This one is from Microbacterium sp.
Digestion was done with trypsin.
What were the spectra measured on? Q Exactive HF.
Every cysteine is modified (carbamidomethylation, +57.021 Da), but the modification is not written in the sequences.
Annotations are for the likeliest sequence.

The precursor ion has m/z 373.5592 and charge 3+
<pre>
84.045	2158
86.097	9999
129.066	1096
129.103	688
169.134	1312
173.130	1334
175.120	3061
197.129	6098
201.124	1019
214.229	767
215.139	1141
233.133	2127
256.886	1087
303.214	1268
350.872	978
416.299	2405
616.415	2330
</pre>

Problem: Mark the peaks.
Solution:
  175.120 y1
  303.214 y2
  416.299 y3
  616.415 y5
  215.139 a2
  173.130 int LS-28
  201.124 int LS
  84.045 Imm-E-18
  86.097 Imm-L/I

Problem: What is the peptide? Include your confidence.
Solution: EIM[Oxidation]LSLLKR
P(correct): 99%
Lower-ranked matches: none

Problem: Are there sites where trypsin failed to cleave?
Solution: 1, namely after K8.